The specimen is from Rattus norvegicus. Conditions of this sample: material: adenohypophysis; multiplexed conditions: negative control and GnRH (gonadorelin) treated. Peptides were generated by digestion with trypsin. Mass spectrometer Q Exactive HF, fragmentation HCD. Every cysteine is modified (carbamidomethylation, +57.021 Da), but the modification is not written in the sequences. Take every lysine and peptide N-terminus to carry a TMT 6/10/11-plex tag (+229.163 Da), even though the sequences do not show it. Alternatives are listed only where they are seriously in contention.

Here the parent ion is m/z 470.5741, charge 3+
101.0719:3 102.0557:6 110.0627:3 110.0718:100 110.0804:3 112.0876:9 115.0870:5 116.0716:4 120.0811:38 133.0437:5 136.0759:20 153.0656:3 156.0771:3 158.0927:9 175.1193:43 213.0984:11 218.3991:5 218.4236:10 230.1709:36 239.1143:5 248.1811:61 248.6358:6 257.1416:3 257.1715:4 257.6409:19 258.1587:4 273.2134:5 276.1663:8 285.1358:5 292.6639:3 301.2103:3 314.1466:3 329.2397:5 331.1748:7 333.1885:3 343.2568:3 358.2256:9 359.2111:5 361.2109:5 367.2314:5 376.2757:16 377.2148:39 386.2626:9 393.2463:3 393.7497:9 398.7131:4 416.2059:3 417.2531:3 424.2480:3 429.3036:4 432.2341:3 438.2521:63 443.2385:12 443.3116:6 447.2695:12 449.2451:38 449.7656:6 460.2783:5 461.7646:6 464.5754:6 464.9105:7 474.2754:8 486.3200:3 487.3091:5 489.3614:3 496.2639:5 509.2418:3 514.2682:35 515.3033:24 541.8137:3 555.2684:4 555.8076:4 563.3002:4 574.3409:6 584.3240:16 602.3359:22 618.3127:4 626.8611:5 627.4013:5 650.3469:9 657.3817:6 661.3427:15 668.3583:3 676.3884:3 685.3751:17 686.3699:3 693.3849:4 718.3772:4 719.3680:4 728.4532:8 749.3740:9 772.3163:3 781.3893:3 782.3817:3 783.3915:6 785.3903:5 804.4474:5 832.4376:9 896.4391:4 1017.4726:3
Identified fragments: y1 +R at 175.1193 | y2 +T at 276.1663 | y3 +T at 377.2148 | y4++ +H at 257.6409 | y5 +F at 661.3427 | y5++ at 331.1748 | b1 +V at 329.2397 | b2 +G at 386.2626 | b3 +E at 515.3033 | b4 +S at 602.3359 | b5 +M[+15.9949] at 749.3740 | b6 +F at 896.4391 | y1-NH3 at 158.0927 | y2-H2O at 258.1587 | y4-H2O at 496.2639 | y4-H2O++ at 248.6358 | y9-CH4SO at 1017.4726 | b4-H2O at 584.3240 | b5-CH4SO at 685.3751 | b6-CH4SO at 832.4376 | a3 at 487.3091 | a4 at 574.3409 | internal HT at 239.1143 | internal FH-CO at 257.1416 | internal FH at 285.1358 | immonium E at 102.0557 | immonium H at 110.0718 | immonium R-NH3 at 112.0876 | immonium F at 120.0811 | tag ion at 230.1709
Proposed peptide: VGESM[+15.9949]FHTTR
Confidence in the match: 99%
Formula: C57[13C]4H97N16[15N]O19S | Precursor mass error: +2.3 ppm | Backbone bonds with an ion: 9 of 9 | Neutral mass: 1408.700 Da